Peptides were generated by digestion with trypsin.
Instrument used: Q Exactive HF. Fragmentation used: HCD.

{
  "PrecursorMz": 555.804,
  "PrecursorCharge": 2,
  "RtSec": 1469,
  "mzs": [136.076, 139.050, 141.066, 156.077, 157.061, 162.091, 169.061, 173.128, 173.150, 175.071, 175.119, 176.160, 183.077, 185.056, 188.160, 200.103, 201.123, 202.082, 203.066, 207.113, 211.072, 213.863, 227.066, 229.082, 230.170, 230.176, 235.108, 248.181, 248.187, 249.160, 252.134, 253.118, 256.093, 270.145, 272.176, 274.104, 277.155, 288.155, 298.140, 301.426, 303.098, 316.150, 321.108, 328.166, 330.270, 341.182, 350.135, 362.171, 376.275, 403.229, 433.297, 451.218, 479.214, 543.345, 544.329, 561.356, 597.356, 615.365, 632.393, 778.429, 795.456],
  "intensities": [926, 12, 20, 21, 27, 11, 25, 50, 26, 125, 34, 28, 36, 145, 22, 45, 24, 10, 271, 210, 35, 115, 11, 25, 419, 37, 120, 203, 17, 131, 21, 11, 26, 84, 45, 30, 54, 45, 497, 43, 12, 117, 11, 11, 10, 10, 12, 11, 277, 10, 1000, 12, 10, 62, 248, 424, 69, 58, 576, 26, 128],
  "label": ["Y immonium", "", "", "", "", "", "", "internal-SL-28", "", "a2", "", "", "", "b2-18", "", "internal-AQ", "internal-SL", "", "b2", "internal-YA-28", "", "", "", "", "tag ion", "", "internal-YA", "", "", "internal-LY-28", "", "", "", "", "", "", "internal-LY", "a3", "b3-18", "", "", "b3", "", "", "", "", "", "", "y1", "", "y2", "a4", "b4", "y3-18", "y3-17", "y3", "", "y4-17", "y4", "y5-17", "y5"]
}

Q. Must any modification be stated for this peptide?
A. Yes. Mods: a TMT 6/10/11-plex tag on K8.

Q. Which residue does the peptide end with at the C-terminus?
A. Residue: lysine (K).

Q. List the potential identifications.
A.
1) DSLYAQGK(tmt) (confidence 99%)

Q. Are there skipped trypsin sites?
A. Missed cleavages: none.

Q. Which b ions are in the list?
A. b2, b3 and b4.